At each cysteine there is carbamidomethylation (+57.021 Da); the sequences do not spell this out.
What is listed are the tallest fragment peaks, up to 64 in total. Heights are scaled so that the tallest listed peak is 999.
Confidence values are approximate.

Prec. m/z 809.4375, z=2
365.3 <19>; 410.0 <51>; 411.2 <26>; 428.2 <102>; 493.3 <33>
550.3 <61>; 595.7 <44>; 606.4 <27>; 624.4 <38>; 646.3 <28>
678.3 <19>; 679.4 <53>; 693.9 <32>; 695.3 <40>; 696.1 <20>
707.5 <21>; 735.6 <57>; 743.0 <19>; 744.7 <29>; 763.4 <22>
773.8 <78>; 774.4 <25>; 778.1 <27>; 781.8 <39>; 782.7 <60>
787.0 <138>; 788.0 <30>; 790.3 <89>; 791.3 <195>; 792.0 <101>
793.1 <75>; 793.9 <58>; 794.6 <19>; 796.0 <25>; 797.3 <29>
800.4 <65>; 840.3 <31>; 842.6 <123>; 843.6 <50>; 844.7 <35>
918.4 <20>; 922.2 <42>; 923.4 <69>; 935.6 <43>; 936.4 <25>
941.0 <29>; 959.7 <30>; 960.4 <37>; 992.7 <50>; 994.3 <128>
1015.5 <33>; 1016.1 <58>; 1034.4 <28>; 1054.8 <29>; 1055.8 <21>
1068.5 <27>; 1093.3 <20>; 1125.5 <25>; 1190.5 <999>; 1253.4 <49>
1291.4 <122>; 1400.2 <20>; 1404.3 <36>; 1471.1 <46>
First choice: VNLTPVALMEGGAFAK
Certainty: confident, 99%
PTMs: none; Monoisotopic mass: 1616.8596 Da; Precursor error: +0.5 ppm; Explained intensity: 54%; Backbone bonds with an ion: 8 of 15; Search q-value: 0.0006; From protein: Glutathione reductase (OJ1607A12.5, Q7G6Z6); Location: 392-407; Taxon: Oryza sativa; Observed mass: 1616.860 Da; Order taken from the database: V1-L3, P5-V6, L8-M9, G12-A13, F14-K16
Fragment annotation:
365.3 y3+
428.2 b4+
493.3 y5+
550.3 y6+
595.7 y12++
606.4 b6-H2O+
624.4 b6+
646.3 y13++
678.3 b7-NH3+
679.4 y7+
695.3 b7+
790.3 b8-H2O+
791.3 b8-NH3+
800.4 precursor-H2O++
923.4 y9+
994.3 y10+
1068.5 b10+
1125.5 b11+
1190.5 y12+
1291.4 y13+

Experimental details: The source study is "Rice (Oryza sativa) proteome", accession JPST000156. The sample comes from Oryza sativa. Sample conditions: material: undifferentiated cultured cells; extract: tryptic digest; fraction: IEF fraction 4. The proteins were cleaved with trypsin. Acquired on LTQ Orbitrap. Fragment tolerance: 0.5 m/z.